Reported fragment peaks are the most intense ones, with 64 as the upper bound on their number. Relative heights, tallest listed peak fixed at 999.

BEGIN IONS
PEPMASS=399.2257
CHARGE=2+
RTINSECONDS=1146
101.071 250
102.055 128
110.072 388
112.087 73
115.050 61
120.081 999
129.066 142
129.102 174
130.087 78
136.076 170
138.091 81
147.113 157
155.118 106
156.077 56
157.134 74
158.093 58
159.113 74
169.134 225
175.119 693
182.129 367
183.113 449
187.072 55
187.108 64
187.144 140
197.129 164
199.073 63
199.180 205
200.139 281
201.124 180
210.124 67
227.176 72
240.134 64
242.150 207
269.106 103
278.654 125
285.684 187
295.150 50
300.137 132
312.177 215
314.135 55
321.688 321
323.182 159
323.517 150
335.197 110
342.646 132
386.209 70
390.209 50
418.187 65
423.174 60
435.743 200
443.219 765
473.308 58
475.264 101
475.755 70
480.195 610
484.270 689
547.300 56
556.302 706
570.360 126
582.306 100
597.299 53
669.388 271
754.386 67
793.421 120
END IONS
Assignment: GALLMHR (confidence 98%)
Mods: none
Chemical formula: C34H60N12O8S
Precursor error: -1.2 ppm
Explained intensity: 33%
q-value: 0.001
From protein: Uncharacterized glycosyl hydrolase Rv3401 (Rv3401, P9WN13)
Residues: 206-212
Species: Mycobacterium tuberculosis
Order taken from the database: G1-A2
Peak labels:
m/z 101.071: a(2)
m/z 110.072: immonium H
m/z 112.087: immonium R-NH3
m/z 129.066: b(2)
m/z 158.093: y(1)-NH3
m/z 175.119: y(1)
m/z 242.150: b(3)
m/z 278.654: y(4)^2+
m/z 295.150: y(2)-NH3
m/z 312.177: y(2)
m/z 335.197: y(5)^2+
m/z 443.219: y(3)
m/z 556.302: y(4)
m/z 669.388: y(5)

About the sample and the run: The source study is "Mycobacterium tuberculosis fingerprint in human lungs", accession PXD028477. Species listed for the study: Homo sapiens and Mycobacterium tuberculosis H37Rv. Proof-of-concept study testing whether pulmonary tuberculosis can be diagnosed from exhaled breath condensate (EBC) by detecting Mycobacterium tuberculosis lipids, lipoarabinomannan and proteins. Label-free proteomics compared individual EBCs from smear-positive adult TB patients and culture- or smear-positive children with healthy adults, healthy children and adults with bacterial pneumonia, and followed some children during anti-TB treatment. Recorded for this sample: material: exhaled breath condensate; extract: total protein, trypsin digest. enzyme=trypsin. Instrument: Q Exactive HF-X.